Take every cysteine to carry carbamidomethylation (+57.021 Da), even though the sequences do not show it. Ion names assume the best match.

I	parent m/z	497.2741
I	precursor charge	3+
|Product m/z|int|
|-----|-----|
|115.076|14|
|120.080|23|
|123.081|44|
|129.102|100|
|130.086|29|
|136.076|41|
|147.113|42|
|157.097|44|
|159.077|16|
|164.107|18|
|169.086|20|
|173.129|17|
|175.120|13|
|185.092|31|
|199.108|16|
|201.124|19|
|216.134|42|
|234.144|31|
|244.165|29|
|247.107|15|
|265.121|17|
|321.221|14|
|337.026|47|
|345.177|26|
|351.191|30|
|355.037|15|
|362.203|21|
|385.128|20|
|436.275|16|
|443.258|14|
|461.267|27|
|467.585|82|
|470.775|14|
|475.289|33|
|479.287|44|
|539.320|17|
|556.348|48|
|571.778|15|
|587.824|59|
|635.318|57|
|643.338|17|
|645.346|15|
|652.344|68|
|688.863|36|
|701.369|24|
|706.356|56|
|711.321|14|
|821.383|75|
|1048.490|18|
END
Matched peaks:
y_1-H2O+ 129.102
y_1-NH3+ 130.086
y_1+ 147.113
a_2+ 173.129
b_2+ 201.124
y_2-H2O+ 216.134
y_2+ 234.144
y_3-NH3+ 345.177
y_3+ 362.203
internal-SKLN 443.258
y_4+ 475.289
b_5-NH3+ 539.320
b_5+ 556.348
y_5+ 635.318
y_11++ 645.346
y_12++ 688.863
y_6+ 706.356
y_7+ 821.383
First choice: LSKLNIN[+0.9840]ACLQSK
ID confidence: firm
Modifications: deamidation on N7
Monoisotopic mass: 1488.7970 Da
Explained intensity: 44%
Backbone bonds with an ion: 10 of 12
Neutral mass: 1488.800 Da

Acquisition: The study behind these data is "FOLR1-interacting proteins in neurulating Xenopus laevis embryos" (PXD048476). Sample source (organism): Xenopus laevis. The study asks how folate receptor 1 (FOLR1) acts during neural tube formation beyond its role in folate transport. FOLR1 was immunoprecipitated from lysates of neurulating Xenopus laevis embryos, and the co-precipitated proteins were identified by LC-MS/MS. Control immunoprecipitations used anti-GFP antibody or normal rabbit IgG. Protease for the digest: trypsin. The data come from Q Exactive.